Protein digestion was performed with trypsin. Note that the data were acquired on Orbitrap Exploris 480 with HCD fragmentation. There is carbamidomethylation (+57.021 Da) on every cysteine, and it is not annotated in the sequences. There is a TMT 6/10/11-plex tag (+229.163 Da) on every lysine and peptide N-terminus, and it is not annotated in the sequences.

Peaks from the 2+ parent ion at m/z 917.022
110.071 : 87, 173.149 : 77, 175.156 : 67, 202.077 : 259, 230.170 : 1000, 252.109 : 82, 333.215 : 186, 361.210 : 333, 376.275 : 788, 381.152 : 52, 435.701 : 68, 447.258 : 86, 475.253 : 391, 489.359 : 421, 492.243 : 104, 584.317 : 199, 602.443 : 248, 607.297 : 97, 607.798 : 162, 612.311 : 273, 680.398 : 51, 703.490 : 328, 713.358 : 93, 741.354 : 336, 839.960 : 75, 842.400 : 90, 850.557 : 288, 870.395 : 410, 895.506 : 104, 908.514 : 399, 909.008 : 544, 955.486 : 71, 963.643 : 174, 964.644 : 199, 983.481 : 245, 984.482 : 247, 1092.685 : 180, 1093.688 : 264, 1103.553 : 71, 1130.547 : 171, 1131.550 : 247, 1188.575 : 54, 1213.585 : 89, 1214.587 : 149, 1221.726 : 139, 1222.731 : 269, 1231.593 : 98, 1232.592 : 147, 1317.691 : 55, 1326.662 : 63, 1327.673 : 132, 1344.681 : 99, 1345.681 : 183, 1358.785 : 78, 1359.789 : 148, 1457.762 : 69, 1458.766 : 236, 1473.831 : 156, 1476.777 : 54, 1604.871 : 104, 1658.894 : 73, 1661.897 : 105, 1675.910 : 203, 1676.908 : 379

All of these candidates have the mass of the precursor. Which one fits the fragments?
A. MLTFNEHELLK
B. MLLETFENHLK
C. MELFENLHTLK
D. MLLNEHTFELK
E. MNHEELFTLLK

The answer is E, MNHEELFTLLK.

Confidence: 99%
Matched peaks:
376.275 y1
489.359 y2
602.443 y3
703.490 y4
850.557 y5
963.643 y6
1092.685 y7
1221.726 y8
1358.785 y9
361.210 b1
475.253 b2
612.311 b3
741.354 b4
870.395 b5
435.701 b5²⁺
983.481 b6
492.243 b6²⁺
1130.547 b7
1231.593 b8
1344.681 b9
1457.762 b10
1213.585 b8-H2O
607.297 b8-H2O²⁺
1326.662 b9-H2O
333.215 a1
447.258 a2
584.317 a3
713.358 a4
842.400 a5
955.486 a6
908.514 precursor-NH3²⁺
252.109 NH internal
381.152 NHE internal
110.071 imm H
230.170 cleaved tag
909.008 precursor-NH3²⁺+i
964.644 y6+i
984.482 b6+i
1232.592 b8+i